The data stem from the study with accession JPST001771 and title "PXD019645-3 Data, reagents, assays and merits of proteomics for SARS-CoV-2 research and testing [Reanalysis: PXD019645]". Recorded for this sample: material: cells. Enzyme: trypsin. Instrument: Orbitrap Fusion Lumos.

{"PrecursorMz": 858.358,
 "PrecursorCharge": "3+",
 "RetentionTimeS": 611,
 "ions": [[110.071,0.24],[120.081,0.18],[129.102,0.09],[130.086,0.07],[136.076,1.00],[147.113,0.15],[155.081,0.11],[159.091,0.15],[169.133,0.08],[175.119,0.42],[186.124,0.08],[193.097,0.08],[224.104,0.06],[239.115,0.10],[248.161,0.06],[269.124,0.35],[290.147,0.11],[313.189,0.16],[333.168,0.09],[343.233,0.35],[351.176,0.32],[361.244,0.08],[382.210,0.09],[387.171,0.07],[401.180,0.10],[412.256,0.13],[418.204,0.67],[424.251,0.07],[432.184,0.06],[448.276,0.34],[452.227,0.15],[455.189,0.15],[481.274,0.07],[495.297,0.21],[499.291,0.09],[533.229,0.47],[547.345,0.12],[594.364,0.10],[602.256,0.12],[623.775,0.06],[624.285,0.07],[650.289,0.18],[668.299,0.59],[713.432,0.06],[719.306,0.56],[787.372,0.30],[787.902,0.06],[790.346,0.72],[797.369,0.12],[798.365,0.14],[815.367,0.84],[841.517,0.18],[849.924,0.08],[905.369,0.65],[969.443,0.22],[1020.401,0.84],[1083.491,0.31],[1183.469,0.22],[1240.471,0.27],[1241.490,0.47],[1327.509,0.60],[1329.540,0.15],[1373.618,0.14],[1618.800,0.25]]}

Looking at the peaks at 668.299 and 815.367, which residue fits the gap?
Peak-to-peak difference 147.068; matches phenylalanine (F), residue mass 147.068.

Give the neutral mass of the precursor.
Result 2572.052 Da; calc: (m/z − 1.00728) × 3.

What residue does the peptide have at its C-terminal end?
R, that is, arginine.

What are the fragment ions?
175.119 y1 +R, 290.147 y2 +D, 418.204 y3 +Q, 533.229 y4 +D, 719.306 y5 +W, 790.346 y6 +A, 905.369 y7 +D, 1020.401 y8 +D, 1183.469 y9 +Y, 1240.471 y10 +G, 1327.509 y11 +S, 351.176 b3 +NVH, 452.227 b4 +T, 668.299 b6 +TD, 815.367 b7 +F, 969.443 b9 +PG, 1083.491 b10 +N, 623.775 b11++ +Y, 401.180 y3-NH3, 387.171 y6-NH3++, 333.168 b3-H2O, 650.289 b6-H2O, 797.369 b7-H2O, 186.124 a2, 787.372 a7, 155.081 internal-PG, 239.115 internal-HT, 269.124 internal-PGN, 432.184 internal-PGNY, 455.189 internal-HTTD, 110.071 Imm-H, 120.081 Imm-F, 136.076 Imm-Y, 159.091 Imm-W

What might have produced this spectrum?
  NVHTTDFPGNYSGYDDAWDQDR (confidence 99%)